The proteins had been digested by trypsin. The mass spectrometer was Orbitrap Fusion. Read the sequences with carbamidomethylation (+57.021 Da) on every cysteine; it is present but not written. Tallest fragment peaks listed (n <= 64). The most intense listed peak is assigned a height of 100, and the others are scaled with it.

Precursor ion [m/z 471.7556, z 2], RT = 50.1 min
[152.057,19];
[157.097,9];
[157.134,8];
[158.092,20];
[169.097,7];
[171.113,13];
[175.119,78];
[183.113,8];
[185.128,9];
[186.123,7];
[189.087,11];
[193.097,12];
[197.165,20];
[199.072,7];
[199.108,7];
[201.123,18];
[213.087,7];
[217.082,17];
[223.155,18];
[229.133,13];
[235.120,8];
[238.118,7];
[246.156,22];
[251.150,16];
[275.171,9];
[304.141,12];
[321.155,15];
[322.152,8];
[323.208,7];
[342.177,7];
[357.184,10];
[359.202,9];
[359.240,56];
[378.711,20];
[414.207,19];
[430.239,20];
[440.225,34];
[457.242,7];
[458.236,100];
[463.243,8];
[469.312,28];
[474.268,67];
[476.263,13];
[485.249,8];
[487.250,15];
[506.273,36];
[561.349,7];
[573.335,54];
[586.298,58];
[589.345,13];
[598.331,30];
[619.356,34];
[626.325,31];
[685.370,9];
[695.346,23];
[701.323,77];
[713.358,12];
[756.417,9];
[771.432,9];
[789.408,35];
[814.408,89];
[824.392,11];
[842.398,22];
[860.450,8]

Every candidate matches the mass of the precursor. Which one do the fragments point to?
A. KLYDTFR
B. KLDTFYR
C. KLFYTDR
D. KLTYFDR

B - KLDTFYR.

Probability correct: 0.99
Peak labels: y1-NH3 158.092, y1 175.119, y2-NH3 321.155, parent-NH3^2+ 463.243, y3 485.249, y4 586.298, y5 701.323, y6 814.408